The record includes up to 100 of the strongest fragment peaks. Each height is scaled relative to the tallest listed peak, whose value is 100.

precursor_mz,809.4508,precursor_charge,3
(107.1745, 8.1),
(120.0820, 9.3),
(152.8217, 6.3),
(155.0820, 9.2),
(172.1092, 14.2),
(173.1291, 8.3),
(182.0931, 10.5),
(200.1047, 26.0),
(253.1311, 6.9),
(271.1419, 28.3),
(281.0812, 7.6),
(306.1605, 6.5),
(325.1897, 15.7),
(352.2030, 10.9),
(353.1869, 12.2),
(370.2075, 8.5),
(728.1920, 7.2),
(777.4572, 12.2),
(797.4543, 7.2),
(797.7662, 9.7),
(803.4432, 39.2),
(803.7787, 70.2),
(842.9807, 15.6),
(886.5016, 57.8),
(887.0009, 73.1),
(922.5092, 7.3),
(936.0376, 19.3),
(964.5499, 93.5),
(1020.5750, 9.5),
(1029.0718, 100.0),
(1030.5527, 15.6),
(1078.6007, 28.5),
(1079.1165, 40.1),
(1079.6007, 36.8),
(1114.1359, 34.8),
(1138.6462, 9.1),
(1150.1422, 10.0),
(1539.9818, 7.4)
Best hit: QAAVEGVSMNTLAVALLAEGLGRR
Estimated confidence: high
Modified residues: none
Molecular formula: C103H180N32O33S
Bonds covered: 8 of 23
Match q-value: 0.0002
Source protein: Toxin-antitoxin system HicB family antitoxin (C3Y92_01485, A0A4V0YQE1)
Precursor neutral mass: 2425.331 Da
Matched peaks: 1029.0718 (y20++), 964.5499 (y19++), 887.0009 (y17++ M+1), 803.7787 (precursor-NH3+++), 886.5016 (y17++), 803.4432 (precursor-H2O+++), 1114.1359 (y22++), 1078.6007 (y21++), 271.1419 (b3), 200.1047 (b2), 936.0376 (y18++), 842.9807 (y16++), 172.1092 (a2), 353.1869 (b4-NH3), 777.4572 (y15++), 352.2030 (b4-H2O), 182.0931 (b2-H2O), 370.2075 (b4), 253.1311 (b3-H2O)

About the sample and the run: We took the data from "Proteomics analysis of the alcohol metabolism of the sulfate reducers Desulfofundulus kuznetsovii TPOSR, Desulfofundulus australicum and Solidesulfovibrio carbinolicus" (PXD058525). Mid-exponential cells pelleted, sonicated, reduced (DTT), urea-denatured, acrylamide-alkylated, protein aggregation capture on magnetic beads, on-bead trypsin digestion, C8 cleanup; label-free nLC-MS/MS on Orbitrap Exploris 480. Experimental condition: material: cells; genotype: wild type; treatment: electron donor: ethanol; dose: 20 mM; medium: sulfate basal medium with cobalt and vitamin B12; time: mid-exponential phase. The digest was prepared with trypsin. Instrument = Orbitrap Exploris 480; fragmentation = HCD.